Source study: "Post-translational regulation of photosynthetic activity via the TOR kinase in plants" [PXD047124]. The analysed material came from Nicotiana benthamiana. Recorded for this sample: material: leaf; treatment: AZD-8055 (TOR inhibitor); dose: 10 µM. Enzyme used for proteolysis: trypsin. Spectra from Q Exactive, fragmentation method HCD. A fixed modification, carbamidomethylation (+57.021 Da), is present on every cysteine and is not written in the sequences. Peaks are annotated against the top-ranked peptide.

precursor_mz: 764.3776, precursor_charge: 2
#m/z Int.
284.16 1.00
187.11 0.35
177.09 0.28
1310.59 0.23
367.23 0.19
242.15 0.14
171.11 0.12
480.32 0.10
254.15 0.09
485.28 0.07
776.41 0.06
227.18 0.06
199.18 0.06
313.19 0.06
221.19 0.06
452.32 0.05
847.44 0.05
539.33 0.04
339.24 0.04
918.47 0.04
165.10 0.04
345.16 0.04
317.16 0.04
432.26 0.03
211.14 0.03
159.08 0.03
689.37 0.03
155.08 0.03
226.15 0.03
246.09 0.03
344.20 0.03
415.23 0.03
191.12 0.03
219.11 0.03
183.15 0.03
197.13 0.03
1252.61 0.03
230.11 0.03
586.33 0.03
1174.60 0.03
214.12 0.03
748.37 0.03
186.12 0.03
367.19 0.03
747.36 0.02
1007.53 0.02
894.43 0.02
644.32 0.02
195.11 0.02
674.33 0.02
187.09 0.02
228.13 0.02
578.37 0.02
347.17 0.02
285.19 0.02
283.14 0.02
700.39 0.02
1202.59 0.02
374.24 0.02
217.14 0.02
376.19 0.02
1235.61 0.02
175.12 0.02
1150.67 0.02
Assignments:
y(2): 177.09
b(2): 171.11
b(3): 242.15
b(4): 313.19
b(8): 747.36
b(9): 894.43
b(10): 1007.53
b(13): 1252.61
y(2)-H2O: 159.08
a(4): 285.19
Best hit: GLAAFATDFLMGGVSA
Assignment confidence: 0.99
Molecular formula: C69H106N16O21S
Theoretical neutral mass: 1526.7439 Da
Explained intensity: 18%
Backbone bonds with an ion: 8 of 15
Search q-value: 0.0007
Neutral mass: 1526.741 Da
Termini: one end was not made by the enzyme
Stretches of unproven order: G1-L2, F5-D8, M11-G13, S15-A16